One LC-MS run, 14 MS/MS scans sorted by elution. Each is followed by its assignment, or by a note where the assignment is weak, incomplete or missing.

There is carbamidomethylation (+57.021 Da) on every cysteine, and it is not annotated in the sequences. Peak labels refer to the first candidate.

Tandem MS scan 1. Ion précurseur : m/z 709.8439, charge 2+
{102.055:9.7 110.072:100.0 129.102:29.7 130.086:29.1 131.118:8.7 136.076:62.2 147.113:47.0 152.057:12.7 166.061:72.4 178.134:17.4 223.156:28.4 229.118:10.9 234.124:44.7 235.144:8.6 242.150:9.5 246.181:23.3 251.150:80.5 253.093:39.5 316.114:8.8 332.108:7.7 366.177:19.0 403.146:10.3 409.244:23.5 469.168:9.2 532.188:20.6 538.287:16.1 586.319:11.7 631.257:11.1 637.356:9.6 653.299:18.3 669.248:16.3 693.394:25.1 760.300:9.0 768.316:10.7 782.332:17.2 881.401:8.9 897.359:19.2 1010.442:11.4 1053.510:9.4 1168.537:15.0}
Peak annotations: none
Rank 1: unassigned

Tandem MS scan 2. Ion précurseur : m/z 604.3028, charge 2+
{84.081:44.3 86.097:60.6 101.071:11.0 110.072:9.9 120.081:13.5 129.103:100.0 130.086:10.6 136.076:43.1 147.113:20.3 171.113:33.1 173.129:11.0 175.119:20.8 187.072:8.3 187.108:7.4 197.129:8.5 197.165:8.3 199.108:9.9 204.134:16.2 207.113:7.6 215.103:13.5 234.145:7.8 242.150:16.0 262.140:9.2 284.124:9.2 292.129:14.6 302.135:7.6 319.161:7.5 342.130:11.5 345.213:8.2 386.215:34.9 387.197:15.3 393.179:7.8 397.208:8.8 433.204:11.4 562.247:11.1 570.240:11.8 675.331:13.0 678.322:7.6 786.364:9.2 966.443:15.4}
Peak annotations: 147.113 (y_1 +K); 234.145 (y_2 +S); 678.322 (y_6); 129.103 (y_1-18); 130.086 (y_1-17); 197.129 (b_2-18); 84.081 (imm(K-17)); 86.097 (imm(L/I))
Rank 1: LTLSDISDESK
Conf.: 55%

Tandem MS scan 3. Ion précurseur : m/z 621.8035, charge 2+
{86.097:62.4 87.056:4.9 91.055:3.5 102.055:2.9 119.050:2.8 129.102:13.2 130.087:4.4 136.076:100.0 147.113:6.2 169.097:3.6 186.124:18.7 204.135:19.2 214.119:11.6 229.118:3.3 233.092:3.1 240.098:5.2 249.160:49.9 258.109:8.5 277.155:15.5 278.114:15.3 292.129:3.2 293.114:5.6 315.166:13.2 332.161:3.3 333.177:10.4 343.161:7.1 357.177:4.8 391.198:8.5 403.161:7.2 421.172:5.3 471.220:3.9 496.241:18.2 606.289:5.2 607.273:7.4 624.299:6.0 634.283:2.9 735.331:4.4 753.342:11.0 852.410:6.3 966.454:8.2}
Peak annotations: 147.113 (y_1 +K); 292.129 (b_2 +QY); 634.283 (b_6); 129.102 (y_1-18); 130.087 (y_1-17); 606.289 (a_6); 343.161 (internal DVAG); 357.177 (internal AGVE); 102.055 (imm(E)); 136.076 (imm(Y))
Rank 1: QYDVAGVEAYK
Conf.: 20%
Also possible: QYVDAGVEAYK (prob. 10%)
The order of two neighbouring residues is in doubt.

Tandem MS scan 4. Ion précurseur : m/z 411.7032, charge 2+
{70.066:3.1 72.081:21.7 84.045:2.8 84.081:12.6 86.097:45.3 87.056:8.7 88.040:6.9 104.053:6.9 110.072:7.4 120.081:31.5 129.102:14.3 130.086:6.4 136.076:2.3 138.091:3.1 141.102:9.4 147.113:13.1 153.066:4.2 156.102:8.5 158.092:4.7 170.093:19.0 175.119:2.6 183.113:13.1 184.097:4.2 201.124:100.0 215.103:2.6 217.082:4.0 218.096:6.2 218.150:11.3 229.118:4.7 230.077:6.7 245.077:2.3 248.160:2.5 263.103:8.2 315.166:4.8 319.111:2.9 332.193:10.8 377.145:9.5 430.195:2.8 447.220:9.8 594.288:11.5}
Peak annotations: 147.113 (y_1 +K); 218.150 (y_2 +A); 332.193 (y_3 +N); 447.220 (y_4 +D); 594.288 (y_5 +F); 229.118 (b_2 +DL); 129.102 (y_1-18); 130.086 (y_1-17); 315.166 (y_3-17); 430.195 (y_4-17); 88.040 (a_1); 201.124 (a_2); 230.077 (internal DN); 263.103 (internal FD); 377.145 (internal FDN); 84.081 (imm(K-17)); 86.097 (imm(L/I)); 87.056 (imm(N)); 120.081 (imm(F))
Rank 1: DLFDNAK
Conf.: 90%

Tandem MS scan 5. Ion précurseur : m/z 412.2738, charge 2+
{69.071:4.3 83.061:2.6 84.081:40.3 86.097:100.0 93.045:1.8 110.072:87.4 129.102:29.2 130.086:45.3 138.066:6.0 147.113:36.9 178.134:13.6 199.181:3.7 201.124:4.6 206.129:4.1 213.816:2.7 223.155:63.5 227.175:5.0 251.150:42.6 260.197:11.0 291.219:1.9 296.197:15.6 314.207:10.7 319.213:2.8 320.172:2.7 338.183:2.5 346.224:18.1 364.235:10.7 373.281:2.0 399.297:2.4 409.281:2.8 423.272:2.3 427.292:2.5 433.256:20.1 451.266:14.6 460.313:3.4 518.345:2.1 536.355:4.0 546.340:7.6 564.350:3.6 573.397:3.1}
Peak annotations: none
Rank 1: unknown

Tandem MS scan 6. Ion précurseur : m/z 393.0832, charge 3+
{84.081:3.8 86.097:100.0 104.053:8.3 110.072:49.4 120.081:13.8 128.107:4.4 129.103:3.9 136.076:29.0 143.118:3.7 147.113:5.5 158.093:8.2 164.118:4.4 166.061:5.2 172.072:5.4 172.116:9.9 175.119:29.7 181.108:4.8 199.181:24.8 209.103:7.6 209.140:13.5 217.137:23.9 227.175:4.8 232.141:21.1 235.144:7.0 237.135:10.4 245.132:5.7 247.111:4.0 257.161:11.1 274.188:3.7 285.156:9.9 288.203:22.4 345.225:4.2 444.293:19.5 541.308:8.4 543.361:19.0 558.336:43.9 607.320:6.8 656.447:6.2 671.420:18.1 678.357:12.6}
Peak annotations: none
Rank 1: not identified

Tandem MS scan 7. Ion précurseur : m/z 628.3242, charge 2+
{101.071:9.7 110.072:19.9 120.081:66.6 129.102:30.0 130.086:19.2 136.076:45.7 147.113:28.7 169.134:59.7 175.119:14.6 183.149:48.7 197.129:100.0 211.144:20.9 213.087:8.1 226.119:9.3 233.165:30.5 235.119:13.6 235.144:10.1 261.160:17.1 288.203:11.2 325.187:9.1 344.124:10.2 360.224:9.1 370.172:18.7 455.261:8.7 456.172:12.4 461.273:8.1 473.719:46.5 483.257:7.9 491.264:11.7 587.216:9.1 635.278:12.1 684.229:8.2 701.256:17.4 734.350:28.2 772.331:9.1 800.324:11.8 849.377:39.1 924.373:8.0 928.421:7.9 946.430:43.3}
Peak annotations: none
Rank 1: unknown

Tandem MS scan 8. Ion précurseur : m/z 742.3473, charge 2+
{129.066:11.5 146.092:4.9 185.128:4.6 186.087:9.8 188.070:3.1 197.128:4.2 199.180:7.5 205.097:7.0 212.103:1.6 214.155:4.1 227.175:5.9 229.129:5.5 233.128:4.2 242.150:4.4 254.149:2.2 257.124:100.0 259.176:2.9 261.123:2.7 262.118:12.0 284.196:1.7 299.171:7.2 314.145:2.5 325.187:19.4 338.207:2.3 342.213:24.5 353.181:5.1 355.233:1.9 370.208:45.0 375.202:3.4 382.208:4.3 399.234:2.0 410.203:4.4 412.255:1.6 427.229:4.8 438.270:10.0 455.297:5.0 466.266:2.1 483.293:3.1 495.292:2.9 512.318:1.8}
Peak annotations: none
Rank 1: no peptide assigned

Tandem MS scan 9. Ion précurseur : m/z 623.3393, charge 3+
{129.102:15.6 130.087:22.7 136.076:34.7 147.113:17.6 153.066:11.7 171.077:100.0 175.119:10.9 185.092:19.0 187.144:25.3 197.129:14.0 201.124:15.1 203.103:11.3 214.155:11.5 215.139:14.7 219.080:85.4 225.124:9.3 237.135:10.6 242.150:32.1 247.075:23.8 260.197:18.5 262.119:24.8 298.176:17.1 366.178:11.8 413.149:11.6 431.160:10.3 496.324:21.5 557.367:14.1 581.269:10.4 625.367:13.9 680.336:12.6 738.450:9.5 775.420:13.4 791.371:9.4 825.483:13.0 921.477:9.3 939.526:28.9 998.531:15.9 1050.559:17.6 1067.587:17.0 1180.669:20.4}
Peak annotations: none
Rank 1: no peptide assigned

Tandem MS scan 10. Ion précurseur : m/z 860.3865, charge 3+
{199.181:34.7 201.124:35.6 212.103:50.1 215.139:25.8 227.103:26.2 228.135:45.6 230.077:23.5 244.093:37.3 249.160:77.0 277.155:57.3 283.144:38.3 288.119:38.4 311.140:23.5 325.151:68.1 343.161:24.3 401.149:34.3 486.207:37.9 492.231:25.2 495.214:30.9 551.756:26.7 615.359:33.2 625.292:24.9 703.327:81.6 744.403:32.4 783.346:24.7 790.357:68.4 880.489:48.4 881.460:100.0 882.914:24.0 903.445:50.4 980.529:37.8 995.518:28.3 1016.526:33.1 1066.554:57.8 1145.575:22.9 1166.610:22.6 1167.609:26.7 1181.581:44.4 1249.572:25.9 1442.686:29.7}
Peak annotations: none
Rank 1: no peptide assigned

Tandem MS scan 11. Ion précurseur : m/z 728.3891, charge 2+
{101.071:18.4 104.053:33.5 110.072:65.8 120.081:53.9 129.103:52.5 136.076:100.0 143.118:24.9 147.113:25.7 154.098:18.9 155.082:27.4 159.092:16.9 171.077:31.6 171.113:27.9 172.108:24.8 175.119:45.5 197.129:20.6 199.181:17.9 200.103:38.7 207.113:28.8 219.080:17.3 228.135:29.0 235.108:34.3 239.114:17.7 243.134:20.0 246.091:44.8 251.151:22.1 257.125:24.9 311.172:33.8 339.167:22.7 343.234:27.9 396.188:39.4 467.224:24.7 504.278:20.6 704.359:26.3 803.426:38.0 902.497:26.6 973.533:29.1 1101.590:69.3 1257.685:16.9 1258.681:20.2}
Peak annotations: none
Rank 1: not identified
Part of the spectrum fits: QAGVGAAVVAELSER (2+), giving 175.119 (y_1); 200.103 (b_2); 257.125 (b_3); 504.278 (y_4); 704.359 (y_6); 803.426 (y_7); 902.497 (y_8); 973.533 (y_9); 1101.590 (y_11); 1257.685 (y_13)

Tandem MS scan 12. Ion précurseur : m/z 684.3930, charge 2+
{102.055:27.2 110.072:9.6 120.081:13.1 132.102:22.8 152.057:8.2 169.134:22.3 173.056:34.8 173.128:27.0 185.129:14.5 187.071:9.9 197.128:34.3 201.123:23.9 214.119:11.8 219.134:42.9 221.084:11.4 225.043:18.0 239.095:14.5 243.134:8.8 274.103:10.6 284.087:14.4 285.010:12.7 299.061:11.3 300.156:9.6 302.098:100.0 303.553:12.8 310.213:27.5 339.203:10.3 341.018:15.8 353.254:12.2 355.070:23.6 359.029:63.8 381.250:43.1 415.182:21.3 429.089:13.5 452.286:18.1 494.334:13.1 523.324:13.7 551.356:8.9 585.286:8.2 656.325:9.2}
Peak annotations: none
Rank 1: no reliable match

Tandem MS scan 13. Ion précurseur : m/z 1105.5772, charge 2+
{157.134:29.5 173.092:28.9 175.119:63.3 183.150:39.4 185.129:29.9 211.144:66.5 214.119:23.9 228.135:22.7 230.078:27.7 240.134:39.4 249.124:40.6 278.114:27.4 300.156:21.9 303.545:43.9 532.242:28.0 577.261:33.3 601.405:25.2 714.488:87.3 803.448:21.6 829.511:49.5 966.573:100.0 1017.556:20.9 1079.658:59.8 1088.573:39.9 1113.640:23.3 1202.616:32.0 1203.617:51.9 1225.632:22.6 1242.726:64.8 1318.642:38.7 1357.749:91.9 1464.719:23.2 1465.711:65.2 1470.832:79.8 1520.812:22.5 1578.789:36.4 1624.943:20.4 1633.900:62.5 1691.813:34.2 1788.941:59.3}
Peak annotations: 175.119 (y_1 +R); 1017.556 (y_9); 1520.812 (y_14); 214.119 (b_2 +VN)
Rank 1: VNYALEGSIFVSGSAIQWLR
Conf.: 35%
Also possible: VNYAELGSIFVSGSAIQWLR (prob. 15%)
The order of two neighbouring residues is in doubt.

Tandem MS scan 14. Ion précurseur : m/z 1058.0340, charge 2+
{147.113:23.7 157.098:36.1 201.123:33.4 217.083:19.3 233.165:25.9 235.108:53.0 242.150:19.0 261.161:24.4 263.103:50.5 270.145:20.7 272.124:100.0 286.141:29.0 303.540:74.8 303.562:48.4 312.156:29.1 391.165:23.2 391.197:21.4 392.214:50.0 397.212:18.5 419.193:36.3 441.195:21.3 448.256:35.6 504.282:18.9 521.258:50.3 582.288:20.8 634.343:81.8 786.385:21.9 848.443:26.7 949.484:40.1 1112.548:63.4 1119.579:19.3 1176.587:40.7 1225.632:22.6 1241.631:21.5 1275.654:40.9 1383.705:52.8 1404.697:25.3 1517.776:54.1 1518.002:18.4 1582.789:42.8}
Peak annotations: none
Rank 1: none found

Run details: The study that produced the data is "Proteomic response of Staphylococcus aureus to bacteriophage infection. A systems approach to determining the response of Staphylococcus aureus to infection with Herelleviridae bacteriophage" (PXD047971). The sample is from Staphylococcus aureus. The sample: strain: SA191REV (sequence type 239); material: cells; medium: LB. Digest: trypsin. Analysis was carried out on Q Exactive HF.